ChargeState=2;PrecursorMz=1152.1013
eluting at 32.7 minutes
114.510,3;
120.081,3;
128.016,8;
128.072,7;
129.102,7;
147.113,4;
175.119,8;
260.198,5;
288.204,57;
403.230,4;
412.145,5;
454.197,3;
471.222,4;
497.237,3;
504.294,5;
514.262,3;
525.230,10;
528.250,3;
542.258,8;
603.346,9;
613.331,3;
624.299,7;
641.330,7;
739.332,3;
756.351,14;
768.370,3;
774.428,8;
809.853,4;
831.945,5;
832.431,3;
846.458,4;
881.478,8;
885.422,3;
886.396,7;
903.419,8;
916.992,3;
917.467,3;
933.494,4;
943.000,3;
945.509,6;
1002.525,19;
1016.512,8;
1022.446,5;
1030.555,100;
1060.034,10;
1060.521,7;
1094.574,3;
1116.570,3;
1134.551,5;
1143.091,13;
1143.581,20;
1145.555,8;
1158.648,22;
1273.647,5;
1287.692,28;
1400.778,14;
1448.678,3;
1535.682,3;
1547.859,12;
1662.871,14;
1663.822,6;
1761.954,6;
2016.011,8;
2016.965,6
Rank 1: ALDNGAVDFIEKPSGSVSLDIR [99%]
Modified residues: none | Monoisotopic mass: 2302.1805 Da | Mass error: +3.3 ppm | Bonds covered: 18 of 21 | Protein: Protein-glutamate methylesterase/protein-glutamine glutaminase (cheB, P62647) | Position in protein: 96-117 | Organism: Methanococcus maripaludis | Neutral mass: 2302.188 Da | Residues whose order the peaks leave open: G15-V17, S18-L19
Explained peaks:
Imm-F: 120.081
y1: 175.119
y2: 288.204
y3: 403.230
b5-17: 454.197
b5: 471.222
a6: 514.262
b6-17: 525.230
b6: 542.258
y5: 603.346
a7: 613.331
b7-17: 624.299
b7: 641.330
b8-17: 739.332
b8: 756.351
y14^2: 774.428
y15^2: 831.945
y8: 846.458
y16^2: 881.478
b9-18: 885.422
b9-17: 886.396
b9: 903.419
y17^2: 916.992
y9: 933.494
y18^2: 945.509
y19^2: 1002.525
b10: 1016.512
y10: 1030.555
y20^2: 1060.034
y21^2: 1116.570
precursor-18^2: 1143.091
precursor-17^2: 1143.581
b11: 1145.555
y11: 1158.648
b12: 1273.647
y12: 1287.692
y13: 1400.778
y14: 1547.859
y15: 1662.871
y16: 1761.954
b20: 2016.011

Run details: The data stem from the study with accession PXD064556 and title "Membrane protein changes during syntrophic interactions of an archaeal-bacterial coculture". Organisms in this study: Nitratidesulfovibrio vulgaris str. Hildenborough and Methanococcus maripaludis S2. Conditions of this sample: treatment: monoculture; material: whole cells; medium: CCMA medium, anaerobic, 37 °C; time: stationary phase. Cleaved with trypsin. How were the spectra acquired? On Orbitrap Exploris 480, using HCD.